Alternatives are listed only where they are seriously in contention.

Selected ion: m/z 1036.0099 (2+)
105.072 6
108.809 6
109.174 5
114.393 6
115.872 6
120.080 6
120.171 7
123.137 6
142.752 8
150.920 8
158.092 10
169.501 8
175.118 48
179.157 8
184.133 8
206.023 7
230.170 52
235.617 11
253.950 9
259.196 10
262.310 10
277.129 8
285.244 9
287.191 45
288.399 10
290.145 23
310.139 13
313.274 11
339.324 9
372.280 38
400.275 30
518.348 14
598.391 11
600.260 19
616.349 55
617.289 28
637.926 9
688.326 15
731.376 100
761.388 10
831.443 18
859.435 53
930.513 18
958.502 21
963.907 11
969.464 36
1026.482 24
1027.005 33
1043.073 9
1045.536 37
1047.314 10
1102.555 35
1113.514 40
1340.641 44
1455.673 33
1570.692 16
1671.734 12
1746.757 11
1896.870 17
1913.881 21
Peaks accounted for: 158.092 y1-NH3, 175.118 y1, 230.170 tag ion, 259.196 a1, 287.191 b1, 290.145 y2, 372.280 a2, 400.275 b2, 600.260 y5-NH3, 616.349 b4, 617.289 y5, 688.326 y6, 731.376 b5, 831.443 a6, 859.435 b6, 930.513 a7, 958.502 b7, 969.464 y9, 1026.482 y10, 1027.005 p-H2O++, 1045.536 b8, 1102.555 b9, 1113.514 y11, 1340.641 y13, 1455.673 y14, 1570.692 y15, 1671.734 y16
Candidates, best first:
* (+229.16)-GLTDDQVSGPPSAPTEDR (99%)
Modified residues: a TMT 6/10/11-plex tag on the N-terminus | Calculated monoisotopic mass: 2070.0068 Da | Precursor error: -0.8 ppm | Share of listed intensity explained: 74% | Cleavages seen: 13 of 17 | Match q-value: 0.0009

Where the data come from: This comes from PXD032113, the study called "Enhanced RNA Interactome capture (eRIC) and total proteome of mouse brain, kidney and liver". Taxon: Mus musculus. Experimental condition: strain: C57BL/6J; genotype: wild type. Protein digestion was performed with trypsin. Which instrument? Orbitrap Fusion Lumos.